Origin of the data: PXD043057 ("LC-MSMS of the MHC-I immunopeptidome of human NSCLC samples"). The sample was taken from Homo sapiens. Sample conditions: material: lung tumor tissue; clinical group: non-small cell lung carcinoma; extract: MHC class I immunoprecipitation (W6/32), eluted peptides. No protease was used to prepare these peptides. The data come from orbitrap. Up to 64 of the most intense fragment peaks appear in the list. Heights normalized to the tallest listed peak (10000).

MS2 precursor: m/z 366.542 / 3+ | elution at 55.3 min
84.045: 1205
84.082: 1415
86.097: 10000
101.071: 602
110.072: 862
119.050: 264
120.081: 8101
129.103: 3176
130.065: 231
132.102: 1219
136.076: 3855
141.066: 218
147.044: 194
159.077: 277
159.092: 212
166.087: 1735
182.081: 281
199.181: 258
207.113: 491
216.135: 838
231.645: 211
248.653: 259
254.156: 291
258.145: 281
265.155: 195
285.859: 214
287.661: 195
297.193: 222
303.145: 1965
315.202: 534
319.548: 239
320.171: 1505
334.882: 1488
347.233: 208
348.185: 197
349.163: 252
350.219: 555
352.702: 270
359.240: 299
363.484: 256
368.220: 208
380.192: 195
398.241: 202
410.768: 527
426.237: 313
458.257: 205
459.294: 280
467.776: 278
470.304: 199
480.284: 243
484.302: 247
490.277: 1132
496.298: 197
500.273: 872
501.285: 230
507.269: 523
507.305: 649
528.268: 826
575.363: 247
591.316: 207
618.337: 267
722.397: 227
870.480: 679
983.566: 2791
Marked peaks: {"166.087": "y1 +F", "265.155": "y2 +V", "480.284": "y4 +SK", "467.776": "y8++", "320.171": "b2 +YR", "490.277": "b4 +IG", "618.337": "b5 +Q", "591.316": "y5-NH3", "303.145": "b2-NH3", "458.257": "b8-NH3++", "216.135": "internal SK", "297.193": "internal SKV-H2O", "315.202": "internal SKV", "84.045": "immonium Q-NH3", "84.082": "immonium K-NH3", "86.097": "immonium L/I", "101.071": "immonium Q", "120.081": "immonium F", "136.076": "immonium Y"}
Call: YRIGQSKVF (prob. 0.99)
PTMs: none; Calculated monoisotopic mass: 1096.6029 Da; Bonds covered: 6 of 8; Species: Homo sapiens